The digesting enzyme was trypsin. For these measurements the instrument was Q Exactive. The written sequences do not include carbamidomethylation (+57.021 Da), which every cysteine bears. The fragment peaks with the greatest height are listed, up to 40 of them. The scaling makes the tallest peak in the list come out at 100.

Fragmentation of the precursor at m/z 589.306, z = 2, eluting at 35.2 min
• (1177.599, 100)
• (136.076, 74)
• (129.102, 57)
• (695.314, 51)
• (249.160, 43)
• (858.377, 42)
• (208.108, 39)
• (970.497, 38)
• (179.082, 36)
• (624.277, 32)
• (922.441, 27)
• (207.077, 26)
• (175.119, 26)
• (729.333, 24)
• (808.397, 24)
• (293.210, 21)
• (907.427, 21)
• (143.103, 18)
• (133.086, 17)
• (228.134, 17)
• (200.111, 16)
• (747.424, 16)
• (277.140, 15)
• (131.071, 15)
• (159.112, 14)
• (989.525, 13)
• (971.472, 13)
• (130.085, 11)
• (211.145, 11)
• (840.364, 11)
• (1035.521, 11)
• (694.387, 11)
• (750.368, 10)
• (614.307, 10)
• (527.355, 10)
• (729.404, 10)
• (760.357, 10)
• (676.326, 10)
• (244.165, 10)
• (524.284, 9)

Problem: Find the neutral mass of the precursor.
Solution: 1176.597 Da; that is (m/z − 1.00728) times 2.

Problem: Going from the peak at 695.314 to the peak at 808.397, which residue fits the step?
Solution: The residue mass of leucine or isoleucine (L/I) is 113.084, which matches the gap of 113.083.

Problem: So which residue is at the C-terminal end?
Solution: Residue: arginine (R).

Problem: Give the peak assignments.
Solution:
- 175.119: y1
- 624.277: y6
- 695.314: y7
- 808.397: y8
- 922.441: y9
- 1035.521: y10
- 1177.599: precursor

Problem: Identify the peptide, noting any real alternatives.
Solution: AALNLASMGSSR
How sure: confident

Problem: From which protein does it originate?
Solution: Myb-like domain-containing protein (LOC112273491, A0A2K1IUS1, Physcomitrium patens), residues 406 to 417.